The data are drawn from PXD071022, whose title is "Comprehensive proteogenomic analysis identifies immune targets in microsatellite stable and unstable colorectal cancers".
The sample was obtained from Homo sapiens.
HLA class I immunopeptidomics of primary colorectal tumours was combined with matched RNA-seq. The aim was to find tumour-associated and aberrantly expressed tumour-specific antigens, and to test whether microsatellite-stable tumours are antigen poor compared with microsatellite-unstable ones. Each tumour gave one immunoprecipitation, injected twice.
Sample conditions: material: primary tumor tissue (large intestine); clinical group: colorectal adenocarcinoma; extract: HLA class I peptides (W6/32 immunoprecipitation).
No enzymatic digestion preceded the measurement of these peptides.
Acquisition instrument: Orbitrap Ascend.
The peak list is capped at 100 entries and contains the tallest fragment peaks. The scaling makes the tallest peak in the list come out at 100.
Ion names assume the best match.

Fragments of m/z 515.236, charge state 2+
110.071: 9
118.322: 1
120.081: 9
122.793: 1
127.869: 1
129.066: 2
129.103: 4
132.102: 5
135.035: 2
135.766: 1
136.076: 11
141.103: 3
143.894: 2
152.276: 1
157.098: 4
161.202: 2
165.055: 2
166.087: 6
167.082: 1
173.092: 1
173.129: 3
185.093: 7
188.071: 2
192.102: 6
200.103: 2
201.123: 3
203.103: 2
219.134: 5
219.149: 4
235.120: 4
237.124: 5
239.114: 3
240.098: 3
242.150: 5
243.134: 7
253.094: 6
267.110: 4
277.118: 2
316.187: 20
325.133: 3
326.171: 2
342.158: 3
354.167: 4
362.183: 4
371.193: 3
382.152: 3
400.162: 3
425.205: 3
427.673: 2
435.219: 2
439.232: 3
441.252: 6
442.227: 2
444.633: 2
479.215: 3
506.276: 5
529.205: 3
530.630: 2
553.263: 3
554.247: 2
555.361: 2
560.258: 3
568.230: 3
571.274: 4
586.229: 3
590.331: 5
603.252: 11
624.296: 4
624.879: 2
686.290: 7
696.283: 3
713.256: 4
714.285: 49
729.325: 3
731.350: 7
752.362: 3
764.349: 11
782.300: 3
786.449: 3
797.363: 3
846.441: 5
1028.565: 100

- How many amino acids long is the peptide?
  9 residues in total.

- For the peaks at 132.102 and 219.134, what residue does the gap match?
  The residue mass of serine (S) is 87.032, which matches the gap of 87.032.

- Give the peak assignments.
  132.102 is y(1); 219.134 is y(2); 316.187 is y(3); 253.094 is b(2); 400.162 is b(3); 529.205 is b(4); 586.229 is b(5); 714.285 is b(6); 201.123 is y(2)-H2O; 382.152 is b(3)-H2O; 686.290 is a(6); 110.071 is imm. H; 120.081 is imm. F

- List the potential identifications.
  #1 HDFEGQPSL - 99%

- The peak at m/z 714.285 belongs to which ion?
  Identity of m/z 714.285: b(6) - the first 6 residues (HDFEGQ), charge 1+.